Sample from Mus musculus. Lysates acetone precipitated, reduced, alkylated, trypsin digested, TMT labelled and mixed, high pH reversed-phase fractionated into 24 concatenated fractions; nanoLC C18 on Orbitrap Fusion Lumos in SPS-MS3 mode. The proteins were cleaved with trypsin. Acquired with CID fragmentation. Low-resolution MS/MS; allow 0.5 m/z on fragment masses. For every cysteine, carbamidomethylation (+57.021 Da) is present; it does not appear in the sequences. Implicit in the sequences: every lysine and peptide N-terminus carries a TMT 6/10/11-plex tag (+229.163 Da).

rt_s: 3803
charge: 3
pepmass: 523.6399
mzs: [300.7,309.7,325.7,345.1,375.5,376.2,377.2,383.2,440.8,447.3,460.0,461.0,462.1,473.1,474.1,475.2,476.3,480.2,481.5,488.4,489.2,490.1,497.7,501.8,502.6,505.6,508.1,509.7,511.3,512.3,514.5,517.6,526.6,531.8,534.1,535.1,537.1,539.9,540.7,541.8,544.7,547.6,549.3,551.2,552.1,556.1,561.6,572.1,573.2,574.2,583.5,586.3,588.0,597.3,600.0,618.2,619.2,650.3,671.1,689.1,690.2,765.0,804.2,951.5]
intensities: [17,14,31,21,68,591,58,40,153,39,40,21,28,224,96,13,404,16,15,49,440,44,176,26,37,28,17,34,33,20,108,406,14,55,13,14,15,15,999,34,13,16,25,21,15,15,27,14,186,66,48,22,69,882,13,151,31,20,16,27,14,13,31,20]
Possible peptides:
1. HLAVDDAELK [almost certain]
Modifications: only the fixed ones; Formula: C64[13C]8H119N15[15N]2O21; Calculated monoisotopic mass: 1567.8976 Da; Precursor mass error: +0.2 ppm; Bond coverage: 7 of 9; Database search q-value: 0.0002; Source protein: Isoform 4 of Zinc finger protein 638 (Znf638, Q61464-4); Protein's organism: Mus musculus
Marked peaks:
540.7  b8(2+)
597.3  b9(2+)
376.2  y1
489.2  y2
517.6  precursor-18(3+)
476.3  b7(2+)
440.8  b6(2+)
618.2  y3
377.2  y1+i
490.1  y2+i
383.2  b5(2+)
509.7  y7(2+)
619.2  y3+i
804.2  y5
551.2  b3
650.3  b4